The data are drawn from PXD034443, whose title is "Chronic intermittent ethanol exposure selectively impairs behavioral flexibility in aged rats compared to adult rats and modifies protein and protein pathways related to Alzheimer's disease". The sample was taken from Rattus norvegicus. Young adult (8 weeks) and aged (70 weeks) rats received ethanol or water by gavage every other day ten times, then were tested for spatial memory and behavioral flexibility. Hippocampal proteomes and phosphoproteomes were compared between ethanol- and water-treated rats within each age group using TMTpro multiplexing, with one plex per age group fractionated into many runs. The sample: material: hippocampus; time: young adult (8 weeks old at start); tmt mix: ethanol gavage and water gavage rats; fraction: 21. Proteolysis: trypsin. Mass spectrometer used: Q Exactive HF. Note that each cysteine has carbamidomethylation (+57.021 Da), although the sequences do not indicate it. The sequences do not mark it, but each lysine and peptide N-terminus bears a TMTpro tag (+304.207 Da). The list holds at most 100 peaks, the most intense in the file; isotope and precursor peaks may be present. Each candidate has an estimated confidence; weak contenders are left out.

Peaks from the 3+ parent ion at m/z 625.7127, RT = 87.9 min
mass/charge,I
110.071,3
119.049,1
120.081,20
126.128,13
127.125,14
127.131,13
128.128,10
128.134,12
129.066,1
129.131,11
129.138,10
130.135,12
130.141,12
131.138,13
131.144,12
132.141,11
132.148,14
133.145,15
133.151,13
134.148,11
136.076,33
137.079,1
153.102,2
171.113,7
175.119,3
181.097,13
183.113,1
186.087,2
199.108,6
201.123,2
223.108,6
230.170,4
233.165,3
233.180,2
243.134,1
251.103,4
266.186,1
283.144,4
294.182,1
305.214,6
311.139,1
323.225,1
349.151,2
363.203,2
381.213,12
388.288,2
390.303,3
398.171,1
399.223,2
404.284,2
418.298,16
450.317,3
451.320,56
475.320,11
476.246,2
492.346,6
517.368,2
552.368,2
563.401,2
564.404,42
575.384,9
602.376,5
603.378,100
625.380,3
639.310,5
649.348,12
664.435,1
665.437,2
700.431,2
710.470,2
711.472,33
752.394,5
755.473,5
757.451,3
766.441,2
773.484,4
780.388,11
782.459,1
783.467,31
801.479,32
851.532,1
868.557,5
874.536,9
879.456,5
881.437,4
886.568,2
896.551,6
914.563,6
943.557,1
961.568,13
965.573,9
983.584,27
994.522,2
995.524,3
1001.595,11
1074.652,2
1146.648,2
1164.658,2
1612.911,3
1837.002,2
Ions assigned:
ion	m/z
y1	451.320
y2	564.404
y3	711.472
y4	874.536
y5	961.568
y6	1074.652
b1	418.298
b2	475.320
b3	603.378
b4	700.431
b5	801.479
b6	914.563
b7	1001.595
b8	1164.658
y5-H2O	943.557
b5-H2O	783.467
b6-H2O	896.551
b7-H2O	983.584
b8-H2O	1146.648
a1	390.303
a3	575.384
a5	773.484
a6	886.568
int(PT-CO)	171.113
int(PT-H2O)	181.097
int(IS-H2O)	183.113
int(GQ)	186.087
int(PT)	199.108
int(IS)	201.123
int(SY-CO)	223.108
int(SY)	251.103
int(YF-CO)	283.144
int(YF)	311.139
int(SYF)	398.171
int(PTIS)	399.223
immonium F	120.081
immonium Y	136.076
intact tag	305.214
reporter ion	126.128
reporter ion	127.125
reporter ion	127.131
reporter ion	128.128
reporter ion	128.134
reporter ion	129.131
reporter ion	129.138
reporter ion	130.135
reporter ion	130.141
reporter ion	131.138
reporter ion	131.144
reporter ion	132.141
reporter ion	132.148
reporter ion	133.145
reporter ion	133.151
reporter ion	134.148
immonium Y isotope	137.079
Proposed peptide: IGQPTISYFLK (almost certain)
Chemical formula: C77[13C]14H145N15[15N]4O22; Monoisotopic mass: 1874.1163 Da; Taxon: Rattus norvegicus